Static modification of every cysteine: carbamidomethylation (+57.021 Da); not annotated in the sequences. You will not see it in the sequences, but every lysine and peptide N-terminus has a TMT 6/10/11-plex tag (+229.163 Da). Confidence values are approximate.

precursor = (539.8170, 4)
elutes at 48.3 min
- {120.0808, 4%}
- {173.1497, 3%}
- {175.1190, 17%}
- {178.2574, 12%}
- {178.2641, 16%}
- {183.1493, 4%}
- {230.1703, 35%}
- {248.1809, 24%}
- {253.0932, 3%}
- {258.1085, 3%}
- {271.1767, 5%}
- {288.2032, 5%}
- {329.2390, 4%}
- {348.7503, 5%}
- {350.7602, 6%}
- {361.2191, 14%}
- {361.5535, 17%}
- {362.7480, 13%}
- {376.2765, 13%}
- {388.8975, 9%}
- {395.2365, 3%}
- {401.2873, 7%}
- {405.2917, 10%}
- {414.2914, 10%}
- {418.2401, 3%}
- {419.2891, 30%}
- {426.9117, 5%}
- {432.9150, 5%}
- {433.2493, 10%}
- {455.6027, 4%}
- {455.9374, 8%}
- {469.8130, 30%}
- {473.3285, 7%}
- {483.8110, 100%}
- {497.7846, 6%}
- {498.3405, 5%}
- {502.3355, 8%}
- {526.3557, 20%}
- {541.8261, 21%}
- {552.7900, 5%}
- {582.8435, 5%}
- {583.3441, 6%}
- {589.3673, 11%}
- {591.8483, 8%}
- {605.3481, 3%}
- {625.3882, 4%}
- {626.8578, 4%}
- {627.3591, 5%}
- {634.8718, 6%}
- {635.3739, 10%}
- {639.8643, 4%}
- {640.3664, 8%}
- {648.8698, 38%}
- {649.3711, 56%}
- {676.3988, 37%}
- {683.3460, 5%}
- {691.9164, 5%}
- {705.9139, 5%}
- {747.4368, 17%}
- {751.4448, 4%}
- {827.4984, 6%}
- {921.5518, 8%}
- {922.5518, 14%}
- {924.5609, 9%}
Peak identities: {"y1": 175.1190, "cleaved tag": 230.1703, "y2-NH3": 271.1767, "y2": 288.2032, "b2++": 350.7602, "b5+++": 361.2191, "b5+++ M+1": 361.5535, "y3": 401.2873, "b3++": 419.2891, "b7+++": 432.9150, "b4++": 483.8110, "y4": 502.3355, "b6-H2O++": 582.8435, "b6-H2O++ M+1": 583.3441, "y5": 589.3673, "b6++": 591.8483, "b7-H2O++": 639.8643, "b7++": 648.8698, "b7++ M+1": 649.3711, "y6": 676.3988, "y7": 747.4368}
Best match: LKHEDTNLASSTLLR
Reliability: 0.99
Mods: only the fixed ones
Chemical formula: C88[13C]8H164N24[15N]2O29
Error: +1.0 ppm
Share of listed intensity explained: 55%
Cleavages seen: 13 of 14
Neutral mass: 2155.239 Da

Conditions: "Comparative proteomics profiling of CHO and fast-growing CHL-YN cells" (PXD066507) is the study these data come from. Sample organism: Cricetulus griseus. Recorded for this sample: tmt channels: CHO-K1-IgG cells, CHL-YN-IgG cells, lung tissue (triplicates); fraction: 12. enzyme=trypsin. Which instrument and fragmentation? Orbitrap Fusion Lumos and HCD.